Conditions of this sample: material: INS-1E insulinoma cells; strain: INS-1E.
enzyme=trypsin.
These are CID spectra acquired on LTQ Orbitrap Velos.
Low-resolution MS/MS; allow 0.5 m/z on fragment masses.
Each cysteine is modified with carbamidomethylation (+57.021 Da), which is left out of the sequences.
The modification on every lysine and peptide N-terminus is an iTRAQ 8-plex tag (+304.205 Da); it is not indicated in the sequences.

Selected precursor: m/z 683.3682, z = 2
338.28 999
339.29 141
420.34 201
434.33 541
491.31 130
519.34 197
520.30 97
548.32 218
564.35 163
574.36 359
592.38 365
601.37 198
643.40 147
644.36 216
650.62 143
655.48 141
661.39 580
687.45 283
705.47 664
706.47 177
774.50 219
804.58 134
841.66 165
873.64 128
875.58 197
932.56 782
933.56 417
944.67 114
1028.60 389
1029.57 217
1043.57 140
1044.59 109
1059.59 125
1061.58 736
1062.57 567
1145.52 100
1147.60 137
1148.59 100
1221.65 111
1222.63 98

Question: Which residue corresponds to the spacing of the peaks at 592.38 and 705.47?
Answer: With a residue mass of 113.08, leucine or isoleucine (L/I) matches the gap of 113.09.

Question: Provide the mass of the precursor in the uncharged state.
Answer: Multiplying (m/z − 1.00728) by 2 gives a neutral mass of 1364.722 Da.

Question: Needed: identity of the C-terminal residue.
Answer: R, arginine.

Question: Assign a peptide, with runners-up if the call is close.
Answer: EGTIPPEYR (99%)

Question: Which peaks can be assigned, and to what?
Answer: 338.28 [y2+] | 661.39 [y5+] | 774.50 [y6+] | 875.58 [y7+] | 932.56 [y8+] | 434.33 [b1+] | 491.31 [b2+] | 592.38 [b3+] | 705.47 [b4+] | 1028.60 [b7+] | 643.40 [y5-H2O+] | 644.36 [y5-NH3+] | 574.36 [b3-H2O+] | 687.45 [b4-H2O+] | 564.35 [y4+ or a3+] | 706.47 [b4+ isotope] | 933.56 [y8+ isotope] | 1029.57 [b7+ isotope]